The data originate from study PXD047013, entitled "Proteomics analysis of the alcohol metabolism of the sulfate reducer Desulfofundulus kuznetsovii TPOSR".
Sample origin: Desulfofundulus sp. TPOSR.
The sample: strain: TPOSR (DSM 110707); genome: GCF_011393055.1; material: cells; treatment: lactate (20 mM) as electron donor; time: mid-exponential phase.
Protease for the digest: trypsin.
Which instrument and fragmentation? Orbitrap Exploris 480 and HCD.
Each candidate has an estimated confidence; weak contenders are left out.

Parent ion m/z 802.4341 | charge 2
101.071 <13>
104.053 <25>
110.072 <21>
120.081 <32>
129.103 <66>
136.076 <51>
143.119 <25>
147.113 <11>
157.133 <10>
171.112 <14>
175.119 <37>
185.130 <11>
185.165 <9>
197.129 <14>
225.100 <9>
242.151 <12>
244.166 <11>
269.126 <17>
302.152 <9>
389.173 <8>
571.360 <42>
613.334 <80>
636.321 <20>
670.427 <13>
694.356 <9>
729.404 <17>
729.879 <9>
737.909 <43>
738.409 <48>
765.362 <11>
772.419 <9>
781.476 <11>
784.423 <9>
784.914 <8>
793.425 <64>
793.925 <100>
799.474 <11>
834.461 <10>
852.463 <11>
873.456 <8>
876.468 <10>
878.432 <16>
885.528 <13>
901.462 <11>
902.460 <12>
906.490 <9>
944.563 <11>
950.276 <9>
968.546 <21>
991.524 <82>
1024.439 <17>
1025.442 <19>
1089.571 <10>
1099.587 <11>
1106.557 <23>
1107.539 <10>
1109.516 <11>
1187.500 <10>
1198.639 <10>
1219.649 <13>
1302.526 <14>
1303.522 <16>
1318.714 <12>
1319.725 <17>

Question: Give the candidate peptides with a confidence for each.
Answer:
#1 ERVLDLLEMVSGSR (99%)

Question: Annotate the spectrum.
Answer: 104.053 = imm. M; 175.119 = y1; 269.126 = b2-NH3; 389.173 = y4-NH3; 613.334 = b5; 636.321 = y6; 729.404 = y13-NH3²⁺; 737.909 = y13²⁺; 738.409 = y13²⁺ isotope; 765.362 = y7; 793.425 = precursor-H2O²⁺; 793.925 = precursor-NH3²⁺; 878.432 = y8; 968.546 = b8; 991.524 = y9; 1099.587 = b9; 1106.557 = y10; 1198.639 = b10; 1219.649 = y11; 1318.714 = y12; 1319.725 = y12 isotope

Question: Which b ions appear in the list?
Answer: b5, b8, b9 and b10.

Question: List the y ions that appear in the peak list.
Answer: y1, y6, y7, y8, y9, y10, y11, y12 and y13.

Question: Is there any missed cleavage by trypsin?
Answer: 1; cleavage was missed after R2.